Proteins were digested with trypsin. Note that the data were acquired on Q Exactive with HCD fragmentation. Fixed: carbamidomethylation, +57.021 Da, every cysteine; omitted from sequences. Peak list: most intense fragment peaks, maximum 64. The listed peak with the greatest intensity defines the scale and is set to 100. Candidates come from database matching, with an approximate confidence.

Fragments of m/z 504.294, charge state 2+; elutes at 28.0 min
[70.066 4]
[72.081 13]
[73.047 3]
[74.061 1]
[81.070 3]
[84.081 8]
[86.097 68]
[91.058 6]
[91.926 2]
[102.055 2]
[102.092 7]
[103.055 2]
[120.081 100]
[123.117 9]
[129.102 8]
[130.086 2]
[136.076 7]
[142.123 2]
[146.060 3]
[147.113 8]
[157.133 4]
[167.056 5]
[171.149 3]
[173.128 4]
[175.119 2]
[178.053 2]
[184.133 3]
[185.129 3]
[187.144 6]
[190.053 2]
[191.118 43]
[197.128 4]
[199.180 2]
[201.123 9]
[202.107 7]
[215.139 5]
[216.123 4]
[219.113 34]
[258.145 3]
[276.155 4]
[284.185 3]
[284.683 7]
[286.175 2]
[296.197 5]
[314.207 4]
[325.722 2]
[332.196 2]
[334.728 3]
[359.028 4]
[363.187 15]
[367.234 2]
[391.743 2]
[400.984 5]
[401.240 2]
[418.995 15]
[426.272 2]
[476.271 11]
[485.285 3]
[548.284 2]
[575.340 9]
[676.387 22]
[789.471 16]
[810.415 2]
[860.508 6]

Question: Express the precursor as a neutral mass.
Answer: Result 1006.573 Da; calc: (m/z − 1.00728) × 2.

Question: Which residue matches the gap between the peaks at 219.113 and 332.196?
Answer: The interval measures 113.083 and matches leucine or isoleucine (L/I), residue mass 113.084.

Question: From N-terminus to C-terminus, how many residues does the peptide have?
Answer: A total of 9 residues.

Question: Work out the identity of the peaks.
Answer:
y1+ +K	147.113
y2+ +E	276.155
y3+ +S	363.187
y4+ +L	476.271
y5+ +V	575.340
y6+ +T	676.387
y7+ +I	789.471
y8+ +A	860.508
b2+ +FA	219.113
b3+ +I	332.196
y1-H2O+	129.102
y1-NH3+	130.086
y2-H2O+	258.145
a2+	191.118
internal AI-CO	157.133
internal TV-CO	173.128
internal AI	185.129
internal IT-CO	187.144
internal IT-H2O	197.128
internal TV	201.123
internal IT	215.139
internal AIT	286.175
internal ITV-H2O	296.197
internal ITV	314.207
internal TVLS	401.240
immonium V	72.081
immonium T	74.061
immonium K-NH3	84.081
immonium L/I	86.097
immonium E	102.055
immonium F	120.081

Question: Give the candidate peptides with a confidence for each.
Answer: FAITVLSEK
Match confidence: 99%

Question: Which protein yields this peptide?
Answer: Flavin reductase domain protein FMN-binding protein (Cthe_3119, A3DK35, Acetivibrio thermocellus), residues 62 to 70.

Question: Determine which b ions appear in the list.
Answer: b2 and b3.

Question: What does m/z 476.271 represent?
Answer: m/z 476.271: y4+, the last 4 residues (LSEK), charge 1+.

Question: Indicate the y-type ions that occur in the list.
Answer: y1, y2, y3, y4, y5, y6, y7 and y8.